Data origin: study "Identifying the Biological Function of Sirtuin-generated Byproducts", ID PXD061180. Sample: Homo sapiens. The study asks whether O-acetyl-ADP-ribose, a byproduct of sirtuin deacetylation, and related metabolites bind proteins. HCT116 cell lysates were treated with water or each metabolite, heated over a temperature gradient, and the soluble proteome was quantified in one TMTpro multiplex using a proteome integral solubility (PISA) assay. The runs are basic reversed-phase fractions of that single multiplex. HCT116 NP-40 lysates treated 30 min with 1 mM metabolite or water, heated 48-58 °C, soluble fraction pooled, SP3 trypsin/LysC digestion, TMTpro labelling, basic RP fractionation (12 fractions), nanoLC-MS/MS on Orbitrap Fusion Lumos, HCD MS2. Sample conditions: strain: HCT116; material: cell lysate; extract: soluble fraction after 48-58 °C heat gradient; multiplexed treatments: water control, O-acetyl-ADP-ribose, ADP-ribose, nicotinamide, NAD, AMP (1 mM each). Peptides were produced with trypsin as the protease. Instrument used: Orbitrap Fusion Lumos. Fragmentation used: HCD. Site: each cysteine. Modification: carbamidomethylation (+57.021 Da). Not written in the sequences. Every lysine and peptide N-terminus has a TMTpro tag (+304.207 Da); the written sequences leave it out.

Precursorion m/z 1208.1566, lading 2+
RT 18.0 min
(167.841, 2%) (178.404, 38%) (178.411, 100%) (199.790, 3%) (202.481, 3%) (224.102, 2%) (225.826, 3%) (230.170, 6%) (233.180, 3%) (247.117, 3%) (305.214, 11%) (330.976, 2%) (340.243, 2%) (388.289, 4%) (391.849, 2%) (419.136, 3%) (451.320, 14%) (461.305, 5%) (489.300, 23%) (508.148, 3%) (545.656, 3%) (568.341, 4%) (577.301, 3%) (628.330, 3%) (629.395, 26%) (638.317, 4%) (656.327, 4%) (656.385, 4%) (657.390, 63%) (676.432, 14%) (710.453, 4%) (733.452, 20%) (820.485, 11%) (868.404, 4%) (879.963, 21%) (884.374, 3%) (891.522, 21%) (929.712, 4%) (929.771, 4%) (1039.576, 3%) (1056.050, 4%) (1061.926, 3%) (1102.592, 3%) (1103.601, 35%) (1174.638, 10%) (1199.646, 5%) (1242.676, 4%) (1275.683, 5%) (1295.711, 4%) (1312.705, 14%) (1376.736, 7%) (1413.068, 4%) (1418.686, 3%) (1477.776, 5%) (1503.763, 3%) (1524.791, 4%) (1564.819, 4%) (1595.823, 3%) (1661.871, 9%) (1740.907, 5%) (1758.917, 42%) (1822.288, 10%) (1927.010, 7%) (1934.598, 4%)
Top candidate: PSPAPPSTTTAPDASGPQK - 99%
Modified residues: only the fixed ones
Formula: C93[13C]14H173N23[15N]4O35
Theoretical neutral mass: 2414.2938 Da
Intensity explained: 60%
Cleavages seen: 14 of 18
Source protein: Peroxisomal biogenesis factor 19 (PEX19, P40855)
Organism: Homo sapiens
Ions assigned:
- 305.214: cleaved tag
- 451.320: y1+
- 461.305: a2+
- 489.300: b2+
- 568.341: b3-H2O+
- 629.395: a4+
- 657.390: b4+
- 676.432: y3+
- 733.452: y4+
- 820.485: y5+
- 879.963: y15++
- 891.522: y6+
- 1039.576: b8+
- 1103.601: y8+
- 1174.638: y9+
- 1199.646: precursor-NH3++
- 1275.683: y10+
- 1312.705: b11+
- 1376.736: y11+
- 1477.776: y12+
- 1524.791: b13+
- 1564.819: y13+
- 1595.823: b14+
- 1661.871: y14+
- 1740.907: y15-H2O+
- 1758.917: y15+
- 1927.010: y17+